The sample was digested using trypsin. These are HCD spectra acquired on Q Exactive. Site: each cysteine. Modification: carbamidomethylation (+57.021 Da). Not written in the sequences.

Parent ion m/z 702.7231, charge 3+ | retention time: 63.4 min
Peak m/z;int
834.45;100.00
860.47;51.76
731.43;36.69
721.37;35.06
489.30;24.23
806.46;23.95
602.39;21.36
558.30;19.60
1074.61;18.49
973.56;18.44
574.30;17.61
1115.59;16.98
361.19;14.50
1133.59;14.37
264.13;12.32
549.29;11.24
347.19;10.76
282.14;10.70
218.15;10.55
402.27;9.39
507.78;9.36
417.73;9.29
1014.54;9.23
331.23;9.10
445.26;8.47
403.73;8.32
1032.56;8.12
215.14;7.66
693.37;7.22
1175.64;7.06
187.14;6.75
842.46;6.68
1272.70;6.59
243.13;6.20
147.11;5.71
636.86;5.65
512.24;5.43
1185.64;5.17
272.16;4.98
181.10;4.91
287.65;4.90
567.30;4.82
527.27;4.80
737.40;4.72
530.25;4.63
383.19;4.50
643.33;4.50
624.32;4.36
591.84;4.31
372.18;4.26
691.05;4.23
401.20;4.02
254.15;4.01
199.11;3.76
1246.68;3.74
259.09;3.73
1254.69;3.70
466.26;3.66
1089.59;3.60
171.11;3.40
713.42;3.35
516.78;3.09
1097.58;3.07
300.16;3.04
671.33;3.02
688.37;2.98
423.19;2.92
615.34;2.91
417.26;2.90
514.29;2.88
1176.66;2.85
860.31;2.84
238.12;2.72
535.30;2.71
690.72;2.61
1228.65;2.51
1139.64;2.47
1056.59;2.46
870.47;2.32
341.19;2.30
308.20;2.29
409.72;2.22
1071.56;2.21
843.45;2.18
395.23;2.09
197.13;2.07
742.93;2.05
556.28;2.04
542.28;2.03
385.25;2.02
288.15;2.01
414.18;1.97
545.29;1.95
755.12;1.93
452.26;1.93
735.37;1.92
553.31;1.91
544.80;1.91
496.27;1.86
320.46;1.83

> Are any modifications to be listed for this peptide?
The answer is no.

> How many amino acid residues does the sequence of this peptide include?
A total of 19 residues.

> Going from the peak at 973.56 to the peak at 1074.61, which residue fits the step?
Gap 101.05: threonine (T), residue mass 101.05.

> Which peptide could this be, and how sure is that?
* PPLHEFLPTTLEEISALAK (very strong)

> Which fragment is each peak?
147.11 y(1) +K, 218.15 y(2) +A, 331.23 y(3) +L, 402.27 y(4) +A, 489.30 y(5) +S, 602.39 y(6) +I, 731.43 y(7) +E, 860.47 y(8) +E, 973.56 y(9) +L, 1074.61 y(10) +T, 1272.70 y(12) +PT, 636.86 y(12)++, 308.20 b(3) +PPL, 445.26 b(4) +H, 574.30 b(5) +E, 287.65 b(5)++, 721.37 b(6) +F, 361.19 b(6)++, 834.45 b(7) +L, 417.73 b(7)++, 466.26 b(8)++ +P, 1032.56 b(9) +T, 516.78 b(9)++, 1133.59 b(10) +T, 567.30 b(10)++, 1246.68 b(11) +L, 688.37 b(12)++ +E, 385.25 y(4)-NH3, 713.42 y(7)-H2O, 842.46 y(8)-H2O, 1056.59 y(10)-H2O, 1254.69 y(12)-H2O, 556.28 b(5)-H2O, 1014.54 b(9)-H2O, 507.78 b(9)-H2O++, 1115.59 b(10)-H2O, 558.30 b(10)-H2O++, 417.26 a(4), 693.37 a(6), 806.46 a(7), 171.11 int. PT-CO, 181.10 int. PT-H2O, 187.14 int. TL-CO, 197.13 int. TL-H2O, 199.11 int. PT, 215.14 int. TL, 243.13 int. LE, 254.15 int. ISA-H2O, 259.09 int. EE, 272.16 int. ISA, 282.14 int. PTT-H2O, 300.16 int. PTT, 372.18 int. LEE, 401.20 int. EISA, 414.18 int. HEF, 542.28 int. PTTLE, 624.32 int. PLHEF, 671.33 int. PTTLEE, 737.40 int. PLHEFL